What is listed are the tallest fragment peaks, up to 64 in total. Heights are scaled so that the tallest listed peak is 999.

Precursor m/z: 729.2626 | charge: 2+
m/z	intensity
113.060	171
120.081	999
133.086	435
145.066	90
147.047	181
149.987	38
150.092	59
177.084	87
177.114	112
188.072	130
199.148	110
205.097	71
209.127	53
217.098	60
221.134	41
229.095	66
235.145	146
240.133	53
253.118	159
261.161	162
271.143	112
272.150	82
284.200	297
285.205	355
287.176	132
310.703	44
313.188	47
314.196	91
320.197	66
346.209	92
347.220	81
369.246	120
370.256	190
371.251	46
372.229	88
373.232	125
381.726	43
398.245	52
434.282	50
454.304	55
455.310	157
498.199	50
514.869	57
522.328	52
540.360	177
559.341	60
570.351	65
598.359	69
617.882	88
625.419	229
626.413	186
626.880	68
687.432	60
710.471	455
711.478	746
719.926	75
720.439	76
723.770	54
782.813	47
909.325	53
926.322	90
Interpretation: unassigned

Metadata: The sample was obtained from Homo sapiens. Sample details: material: blood serum; clinical group: healthy; extract: endogenous peptides (below 10 kDa ultrafiltrate, C18 desalted). No enzymatic digestion preceded the measurement of these peptides. Data acquired on Q Exactive HF.